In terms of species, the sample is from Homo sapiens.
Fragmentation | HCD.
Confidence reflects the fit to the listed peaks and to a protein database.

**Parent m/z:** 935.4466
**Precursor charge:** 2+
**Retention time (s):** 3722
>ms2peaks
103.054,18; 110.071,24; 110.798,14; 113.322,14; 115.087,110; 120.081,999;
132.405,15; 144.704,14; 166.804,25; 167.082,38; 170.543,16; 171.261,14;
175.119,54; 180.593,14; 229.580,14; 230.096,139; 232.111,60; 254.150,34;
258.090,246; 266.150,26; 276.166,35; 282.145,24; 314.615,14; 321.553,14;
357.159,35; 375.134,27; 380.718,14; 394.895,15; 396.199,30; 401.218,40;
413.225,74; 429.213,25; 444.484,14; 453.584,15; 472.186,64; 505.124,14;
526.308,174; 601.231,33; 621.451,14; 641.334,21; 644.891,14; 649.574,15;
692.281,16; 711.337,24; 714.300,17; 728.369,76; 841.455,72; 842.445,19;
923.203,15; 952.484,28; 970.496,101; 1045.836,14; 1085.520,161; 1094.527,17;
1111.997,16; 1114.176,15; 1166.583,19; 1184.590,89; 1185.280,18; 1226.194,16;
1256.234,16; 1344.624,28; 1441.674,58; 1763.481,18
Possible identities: {"[Gln->pyro-Glu]-QGLFPC[Carbamidomethyl]VDELSDIHTR": "99%"}
Backbone bonds with an ion: 13 of 15
Protein's organism: Homo sapiens
Measured neutral mass: 1868.879 Da
Order not fixed by the main ion series: Q1-L3
Labelled peaks:
110.071,immonium H
120.081,immonium F
175.119,y1
230.096,int(PC[Carbamidomethyl]-CO)
254.150,a3
258.090,int(PC[Carbamidomethyl])
276.166,y2
282.145,b3
357.159,int(PC[Carbamidomethyl]V)
375.134,int(C[Carbamidomethyl]VD)
396.199,y3-NH3
401.218,a4
413.225,y3
429.213,b4
472.186,int(PC[Carbamidomethyl]VD)
526.308,y4
601.231,int(PC[Carbamidomethyl]VDE)
641.334,y5
711.337,y6-NH3
728.369,y6
841.455,y7
952.484,y8-H2O
970.496,y8
1085.520,y9
1166.583,y10-H2O
1184.590,y10
1344.624,y11
1441.674,y12